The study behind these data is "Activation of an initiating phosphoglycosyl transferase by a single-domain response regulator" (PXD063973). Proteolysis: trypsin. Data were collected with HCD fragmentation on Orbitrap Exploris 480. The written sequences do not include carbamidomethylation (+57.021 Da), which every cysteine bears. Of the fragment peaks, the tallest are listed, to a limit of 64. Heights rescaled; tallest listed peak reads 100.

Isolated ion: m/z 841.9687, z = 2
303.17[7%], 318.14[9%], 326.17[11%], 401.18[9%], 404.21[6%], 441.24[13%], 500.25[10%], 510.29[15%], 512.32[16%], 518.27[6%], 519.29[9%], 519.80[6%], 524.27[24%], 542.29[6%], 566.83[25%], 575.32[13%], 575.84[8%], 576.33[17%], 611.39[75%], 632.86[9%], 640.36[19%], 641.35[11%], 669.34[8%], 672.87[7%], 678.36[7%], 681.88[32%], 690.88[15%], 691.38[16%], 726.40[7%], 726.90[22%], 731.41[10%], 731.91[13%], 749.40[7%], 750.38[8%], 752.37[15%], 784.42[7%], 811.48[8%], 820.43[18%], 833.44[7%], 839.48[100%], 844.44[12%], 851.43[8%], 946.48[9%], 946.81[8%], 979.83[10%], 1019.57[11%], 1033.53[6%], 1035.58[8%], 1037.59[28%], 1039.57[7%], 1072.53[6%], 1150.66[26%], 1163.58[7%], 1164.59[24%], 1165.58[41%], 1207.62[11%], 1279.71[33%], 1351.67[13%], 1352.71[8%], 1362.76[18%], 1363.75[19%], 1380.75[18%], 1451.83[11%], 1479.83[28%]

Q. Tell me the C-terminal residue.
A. Alanine, A.

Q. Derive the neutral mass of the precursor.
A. 1681.923 Da = 2 × (m/z − 1.00728).

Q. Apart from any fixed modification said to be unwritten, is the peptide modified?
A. No, none to report.

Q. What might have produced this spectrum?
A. LRLEVPMPTLETVNA
Estimated probability: 0.90

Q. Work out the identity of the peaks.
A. 303.17 [y3], 326.17 [internal-EVP], 404.21 [y4], 441.24 [internal-PTLE], 510.29 [b9-H2O^2+], 512.32 [b4], 542.29 [internal-PTLET], 566.83 [b10-H2O^2+], 575.84 [b10^2+], 611.39 [b5], 640.36 [b11^2+], 641.35 [internal-PTLETV], 681.88 [b12-H2O^2+], 690.88 [b12^2+], 731.41 [b13-H2O^2+], 731.91 [b13-NH3^2+], 833.44 [precursor-NH3^2+], 839.48 [b7], 844.44 [y8], 1019.57 [b9-H2O], 1037.59 [b9], 1072.53 [y10], 1150.66 [b10], 1279.71 [b11], 1362.76 [b12-H2O], 1363.75 [b12-NH3], 1380.75 [b12], 1451.83 [a13], 1479.83 [b13]

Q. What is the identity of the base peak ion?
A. That's b7 at m/z 839.48, in other words the first 7 residues (LRLEVPM), charge 1+.

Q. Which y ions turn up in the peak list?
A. y3, y4, y8 and y10.